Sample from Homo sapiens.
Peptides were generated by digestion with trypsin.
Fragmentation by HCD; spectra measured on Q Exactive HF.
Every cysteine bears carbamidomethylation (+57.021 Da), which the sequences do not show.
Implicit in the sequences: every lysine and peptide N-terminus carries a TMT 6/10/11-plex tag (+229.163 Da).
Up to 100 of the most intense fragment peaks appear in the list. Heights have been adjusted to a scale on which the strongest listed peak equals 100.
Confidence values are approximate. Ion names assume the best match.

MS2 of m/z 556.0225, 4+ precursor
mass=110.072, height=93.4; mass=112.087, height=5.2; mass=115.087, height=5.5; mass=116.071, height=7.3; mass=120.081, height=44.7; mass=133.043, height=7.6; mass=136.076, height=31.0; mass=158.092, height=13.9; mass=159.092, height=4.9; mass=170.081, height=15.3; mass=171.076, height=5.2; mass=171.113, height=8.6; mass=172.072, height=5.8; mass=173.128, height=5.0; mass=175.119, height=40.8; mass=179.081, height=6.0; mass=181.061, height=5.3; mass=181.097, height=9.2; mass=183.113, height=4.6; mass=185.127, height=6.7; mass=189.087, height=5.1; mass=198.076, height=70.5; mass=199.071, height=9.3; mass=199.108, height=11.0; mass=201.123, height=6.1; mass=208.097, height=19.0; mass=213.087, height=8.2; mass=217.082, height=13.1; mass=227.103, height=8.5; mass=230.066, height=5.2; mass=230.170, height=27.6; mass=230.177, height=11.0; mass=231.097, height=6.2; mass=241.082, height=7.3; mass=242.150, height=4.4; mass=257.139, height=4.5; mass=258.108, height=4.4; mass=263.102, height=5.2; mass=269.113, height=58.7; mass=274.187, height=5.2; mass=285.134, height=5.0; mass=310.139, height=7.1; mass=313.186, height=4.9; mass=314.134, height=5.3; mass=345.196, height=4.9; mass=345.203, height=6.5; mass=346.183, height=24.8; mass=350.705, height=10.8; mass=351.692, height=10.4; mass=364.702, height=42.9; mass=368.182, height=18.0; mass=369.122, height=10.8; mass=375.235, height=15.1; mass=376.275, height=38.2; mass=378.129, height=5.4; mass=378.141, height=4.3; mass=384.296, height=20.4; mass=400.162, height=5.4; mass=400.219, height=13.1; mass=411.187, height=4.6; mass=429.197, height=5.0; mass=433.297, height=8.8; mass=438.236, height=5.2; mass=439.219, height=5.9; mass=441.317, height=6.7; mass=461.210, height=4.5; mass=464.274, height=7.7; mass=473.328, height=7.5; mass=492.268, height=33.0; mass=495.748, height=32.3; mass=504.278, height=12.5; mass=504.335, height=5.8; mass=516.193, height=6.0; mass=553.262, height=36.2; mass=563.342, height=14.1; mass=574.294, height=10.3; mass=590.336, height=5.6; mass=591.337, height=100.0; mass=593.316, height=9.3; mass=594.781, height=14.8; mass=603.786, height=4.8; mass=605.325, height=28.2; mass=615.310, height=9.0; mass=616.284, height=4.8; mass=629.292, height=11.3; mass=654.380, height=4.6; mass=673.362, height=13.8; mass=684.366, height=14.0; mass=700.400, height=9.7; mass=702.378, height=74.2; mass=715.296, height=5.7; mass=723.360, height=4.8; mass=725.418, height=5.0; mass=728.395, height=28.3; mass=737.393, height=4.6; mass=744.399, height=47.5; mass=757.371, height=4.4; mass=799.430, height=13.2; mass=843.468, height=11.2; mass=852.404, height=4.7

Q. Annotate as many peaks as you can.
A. y1 +R = 175.119 | y2 +V = 274.187 | y3 +T = 375.235 | y4 +E = 504.278 | y5 +T = 605.325 | y6 +P = 702.378 | y6++ = 351.692 | y7 +P = 799.430 | y7++ = 400.219 | b1 +D = 345.196 | b2 +F = 492.268 | b3 +V = 591.337 | b4 +H = 728.395 | b4++ = 364.702 | b5++ +F = 438.236 | b6++ +D = 495.748 | b7++ +D = 553.262 | b8++ +T = 603.786 | y1-NH3 = 158.092 | y6-H2O = 684.366 | b8-H2O++ = 594.781 | a2 = 464.274 | a3 = 563.342 | a4 = 700.400 | int. TS-H2O = 171.076 | int. PT-CO = 171.113 | int. TV-CO = 173.128 | int. PT-H2O = 181.097 | int. TV-H2O = 183.113 | int. TS = 189.087 | int. DT-H2O = 199.071 | int. PT = 199.108 | int. TV = 201.123 | int. TE-H2O = 213.087 | int. DT = 217.082 | int. EP = 227.103 | int. TE = 231.097 | int. HF-CO = 257.139 | int. FD = 263.102 | int. HF = 285.134 | int. SEP = 314.134 | int. FDD = 378.129 | int. HFD = 400.162 | int. SEPP = 411.187 | int. PTET = 429.197 | H immonium = 110.072 | R-NH3 immonium = 112.087 | F immonium = 120.081 | whole tag = 230.170

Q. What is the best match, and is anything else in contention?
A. {"DFVHFDDTSEPPTETVR": "99%"}

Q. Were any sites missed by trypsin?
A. None present.

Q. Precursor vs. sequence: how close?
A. The expected m/z is 556.0207, making the error +3.2 ppm.

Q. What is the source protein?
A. Alpha-2-macroglobulin (A2M, Q7SIH1, Bos taurus), residues 718 to 734.